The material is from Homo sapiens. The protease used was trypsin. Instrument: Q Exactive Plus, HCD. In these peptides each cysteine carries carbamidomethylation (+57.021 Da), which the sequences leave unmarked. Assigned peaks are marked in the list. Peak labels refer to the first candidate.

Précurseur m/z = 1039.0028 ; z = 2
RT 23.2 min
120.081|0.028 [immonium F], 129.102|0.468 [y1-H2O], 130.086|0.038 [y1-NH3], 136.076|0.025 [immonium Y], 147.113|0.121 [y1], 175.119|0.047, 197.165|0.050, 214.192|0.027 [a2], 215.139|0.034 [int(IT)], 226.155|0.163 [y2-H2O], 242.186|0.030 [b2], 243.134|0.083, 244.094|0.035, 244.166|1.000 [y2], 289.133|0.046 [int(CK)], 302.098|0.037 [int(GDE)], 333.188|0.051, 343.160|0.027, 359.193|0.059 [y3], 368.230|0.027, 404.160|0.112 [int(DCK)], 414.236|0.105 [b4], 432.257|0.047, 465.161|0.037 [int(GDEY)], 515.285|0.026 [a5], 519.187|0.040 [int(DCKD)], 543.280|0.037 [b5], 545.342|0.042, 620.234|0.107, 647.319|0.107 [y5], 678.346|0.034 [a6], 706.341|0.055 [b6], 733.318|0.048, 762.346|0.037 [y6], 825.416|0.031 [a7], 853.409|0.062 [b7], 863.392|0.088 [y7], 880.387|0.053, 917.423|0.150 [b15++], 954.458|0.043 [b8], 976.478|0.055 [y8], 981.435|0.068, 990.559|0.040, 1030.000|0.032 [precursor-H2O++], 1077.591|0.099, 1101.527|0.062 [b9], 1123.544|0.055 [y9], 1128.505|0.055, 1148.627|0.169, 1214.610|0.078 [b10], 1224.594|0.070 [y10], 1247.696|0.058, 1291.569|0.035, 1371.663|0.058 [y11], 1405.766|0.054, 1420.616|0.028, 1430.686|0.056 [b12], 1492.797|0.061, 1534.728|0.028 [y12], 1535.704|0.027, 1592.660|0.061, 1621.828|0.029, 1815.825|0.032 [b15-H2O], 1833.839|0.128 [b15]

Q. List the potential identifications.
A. KIGDEYFTFITDCKDPK
Confidence in the match: 99%